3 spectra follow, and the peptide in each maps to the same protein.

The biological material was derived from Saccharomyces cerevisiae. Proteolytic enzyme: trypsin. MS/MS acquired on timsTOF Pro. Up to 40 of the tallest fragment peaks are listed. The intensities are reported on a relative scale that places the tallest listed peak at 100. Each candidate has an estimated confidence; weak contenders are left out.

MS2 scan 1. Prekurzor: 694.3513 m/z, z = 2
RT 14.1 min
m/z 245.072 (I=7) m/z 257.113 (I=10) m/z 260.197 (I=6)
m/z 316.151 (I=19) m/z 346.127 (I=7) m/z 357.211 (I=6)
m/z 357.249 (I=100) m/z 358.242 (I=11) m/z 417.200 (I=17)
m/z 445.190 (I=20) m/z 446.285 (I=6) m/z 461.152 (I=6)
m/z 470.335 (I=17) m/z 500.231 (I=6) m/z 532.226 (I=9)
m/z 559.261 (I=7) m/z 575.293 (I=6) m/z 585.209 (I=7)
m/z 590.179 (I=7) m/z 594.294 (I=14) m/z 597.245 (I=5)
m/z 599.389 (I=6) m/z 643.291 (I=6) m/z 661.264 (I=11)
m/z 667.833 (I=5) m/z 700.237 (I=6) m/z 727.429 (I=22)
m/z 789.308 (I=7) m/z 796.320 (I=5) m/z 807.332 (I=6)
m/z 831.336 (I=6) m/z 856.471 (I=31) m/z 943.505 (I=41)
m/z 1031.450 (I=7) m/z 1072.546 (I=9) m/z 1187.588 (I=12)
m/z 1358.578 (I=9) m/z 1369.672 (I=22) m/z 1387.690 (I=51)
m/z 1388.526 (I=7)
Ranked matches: {"SLDESEEQIPLK": 0.99}
Labelled peaks:
ion	m/z
y2	260.197
y3	357.249
y4	470.335
y6	727.429
y7	856.471
y8	943.505
y9	1072.546
y10	1187.588
y10++	594.294
b3	316.151
b4	445.190
b5	532.226
b6	661.264
b9	1031.450
a4	417.200
precursor	1387.690
int. DESE	461.152
int. EEQI	500.231

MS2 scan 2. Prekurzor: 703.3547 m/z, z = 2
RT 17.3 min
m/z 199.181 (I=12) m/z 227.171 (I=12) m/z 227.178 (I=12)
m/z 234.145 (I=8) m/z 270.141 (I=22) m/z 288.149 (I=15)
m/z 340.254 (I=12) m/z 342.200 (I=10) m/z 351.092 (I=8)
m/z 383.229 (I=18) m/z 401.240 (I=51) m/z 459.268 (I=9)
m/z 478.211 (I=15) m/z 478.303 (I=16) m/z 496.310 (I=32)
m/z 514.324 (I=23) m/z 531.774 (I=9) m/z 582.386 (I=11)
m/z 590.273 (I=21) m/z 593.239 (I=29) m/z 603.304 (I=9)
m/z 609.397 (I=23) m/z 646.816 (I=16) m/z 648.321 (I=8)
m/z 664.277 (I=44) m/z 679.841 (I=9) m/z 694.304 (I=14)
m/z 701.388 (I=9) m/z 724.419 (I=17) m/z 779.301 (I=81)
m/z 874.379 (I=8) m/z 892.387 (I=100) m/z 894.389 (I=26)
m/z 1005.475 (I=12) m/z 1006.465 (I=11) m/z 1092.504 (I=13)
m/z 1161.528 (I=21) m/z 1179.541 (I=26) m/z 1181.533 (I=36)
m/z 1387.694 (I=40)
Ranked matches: {"ILSSLLDADEDSK": 0.99}
Labelled peaks:
ion	m/z
y2	234.145
y4	478.211
y5	593.239
y6	664.277
y7	779.301
y8	892.387
y9	1005.475
y10	1092.504
y11	1179.541
y11++	590.273
y12++	646.816
b2	227.178
b4	401.240
b5	514.324
y8-H2O	874.379
y11-H2O	1161.528
b4-H2O	383.229
b5-H2O	496.310
b6-H2O	609.397
b7-H2O	724.419
a2	199.181
int. LLD	342.200

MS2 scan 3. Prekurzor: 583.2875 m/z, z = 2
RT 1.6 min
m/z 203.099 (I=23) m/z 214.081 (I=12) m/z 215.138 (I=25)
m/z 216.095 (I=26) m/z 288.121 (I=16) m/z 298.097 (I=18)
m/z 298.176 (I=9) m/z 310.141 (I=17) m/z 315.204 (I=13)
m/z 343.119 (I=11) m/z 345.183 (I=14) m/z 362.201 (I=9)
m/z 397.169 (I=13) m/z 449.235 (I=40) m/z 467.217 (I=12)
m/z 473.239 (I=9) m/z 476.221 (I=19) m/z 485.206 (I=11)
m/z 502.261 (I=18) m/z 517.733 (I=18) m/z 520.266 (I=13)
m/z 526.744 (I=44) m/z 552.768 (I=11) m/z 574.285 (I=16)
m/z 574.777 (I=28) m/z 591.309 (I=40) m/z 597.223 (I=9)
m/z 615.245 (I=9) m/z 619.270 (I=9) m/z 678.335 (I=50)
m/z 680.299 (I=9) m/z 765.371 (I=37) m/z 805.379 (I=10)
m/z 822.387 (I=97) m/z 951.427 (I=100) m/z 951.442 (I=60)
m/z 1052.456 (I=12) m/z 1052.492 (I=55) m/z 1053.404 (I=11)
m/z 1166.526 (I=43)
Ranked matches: {"ITEGSSAASNTK": 0.99}
Labelled peaks:
ion	m/z
y3	362.201
y4	449.235
y5	520.266
y6	591.309
y7	678.335
y8	765.371
y9	822.387
y10	951.442
y10++	476.221
y11	1052.492
y11++	526.744
b2	215.138
y3-NH3	345.183
y5-H2O	502.261
y9-NH3	805.379
y10-H2O++	467.217
y11-H2O++	517.733
precursor-H2O++	574.285
precursor-NH3++	574.777
int. NT	216.095

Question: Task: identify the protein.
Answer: Silent chromatin protein ESC1 (ESC1, Q03661).